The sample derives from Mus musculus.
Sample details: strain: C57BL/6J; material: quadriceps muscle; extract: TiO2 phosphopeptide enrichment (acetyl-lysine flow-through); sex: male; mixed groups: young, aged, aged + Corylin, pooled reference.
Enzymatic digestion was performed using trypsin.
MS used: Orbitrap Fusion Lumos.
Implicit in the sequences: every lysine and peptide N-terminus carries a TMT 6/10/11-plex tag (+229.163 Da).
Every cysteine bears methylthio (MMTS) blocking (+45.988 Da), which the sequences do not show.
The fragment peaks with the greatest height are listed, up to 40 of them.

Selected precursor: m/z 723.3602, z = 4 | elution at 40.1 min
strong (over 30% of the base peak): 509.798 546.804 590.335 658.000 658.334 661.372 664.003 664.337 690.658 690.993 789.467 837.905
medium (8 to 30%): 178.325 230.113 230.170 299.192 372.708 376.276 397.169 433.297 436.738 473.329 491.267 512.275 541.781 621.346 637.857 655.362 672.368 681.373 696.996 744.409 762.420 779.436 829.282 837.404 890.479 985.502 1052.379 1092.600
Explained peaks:
internal TAG 230.113
cleaved tag 230.170
y1+ 376.276
y2+ 433.297
b3+ 491.267
y9-H3PO4++ 546.804
b4+ 590.335
b5+ 661.372
b6-H2O+ 744.409
b6+ 762.420
y6+ 789.467
b7+ 890.479
y9-H3PO4+ 1092.600
Best hit: SSSVATQQTTLS[Phospho]SIPS[Phospho]HPSTAGK - very low, 25% / SSSVATQQTTLSS[Phospho]IPS[Phospho]HPSTAGK - very low, 25% / SSSVATQQTT[Phospho]LSSIPS[Phospho]HPSTAGK - very low, 20% / SSSVATQQT[Phospho]TLSSIPS[Phospho]HPSTAGK - very low, 15%